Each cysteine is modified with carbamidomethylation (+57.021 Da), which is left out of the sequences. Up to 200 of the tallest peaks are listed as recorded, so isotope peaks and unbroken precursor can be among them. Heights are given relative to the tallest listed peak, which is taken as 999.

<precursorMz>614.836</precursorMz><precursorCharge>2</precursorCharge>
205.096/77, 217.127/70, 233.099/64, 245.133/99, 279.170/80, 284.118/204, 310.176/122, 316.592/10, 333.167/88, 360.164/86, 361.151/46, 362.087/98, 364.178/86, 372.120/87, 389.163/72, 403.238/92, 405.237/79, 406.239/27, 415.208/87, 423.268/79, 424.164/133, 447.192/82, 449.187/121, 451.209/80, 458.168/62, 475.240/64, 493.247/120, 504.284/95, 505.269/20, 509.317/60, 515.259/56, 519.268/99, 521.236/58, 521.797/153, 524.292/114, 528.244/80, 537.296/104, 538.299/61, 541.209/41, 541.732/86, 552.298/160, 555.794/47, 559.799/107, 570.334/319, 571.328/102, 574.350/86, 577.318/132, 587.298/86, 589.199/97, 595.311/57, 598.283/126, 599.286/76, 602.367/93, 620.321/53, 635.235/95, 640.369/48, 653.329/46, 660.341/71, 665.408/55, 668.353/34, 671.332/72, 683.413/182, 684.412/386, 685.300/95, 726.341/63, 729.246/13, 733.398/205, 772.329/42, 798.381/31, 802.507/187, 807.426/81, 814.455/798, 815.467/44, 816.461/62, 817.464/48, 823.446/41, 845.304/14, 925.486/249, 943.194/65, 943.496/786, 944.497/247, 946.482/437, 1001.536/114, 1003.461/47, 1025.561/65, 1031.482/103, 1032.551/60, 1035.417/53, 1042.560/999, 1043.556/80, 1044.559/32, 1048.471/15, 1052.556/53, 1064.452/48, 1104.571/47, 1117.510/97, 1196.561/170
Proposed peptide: SVVEMIFIYK (high)
Molecular formula: C59H93N11O15S
Monoisotopic mass: 1227.6573 Da
Explained intensity: 36%
Backbone bonds with an ion: 8 of 9
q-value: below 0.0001
Neutral mass: 1227.657 Da
Peaks accounted for: 310.176 y2, 423.268 y3, 528.244 b5-H2O, 570.334 y4, 571.328 y9^2, 683.413 y5, 814.455 y6, 925.486 y7-H2O, 943.496 y7, 944.497 y7+i, 1042.560 y8, 1043.556 y8+i, 1044.559 y8+2i

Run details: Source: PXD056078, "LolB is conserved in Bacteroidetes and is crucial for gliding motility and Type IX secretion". The sample under study is from Flavobacterium johnsoniae. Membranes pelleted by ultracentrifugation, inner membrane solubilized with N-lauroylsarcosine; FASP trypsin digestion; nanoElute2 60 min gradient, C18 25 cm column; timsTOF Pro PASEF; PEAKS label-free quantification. Proteins were proteolysed with trypsin. Acquisition was done on timsTOF Pro.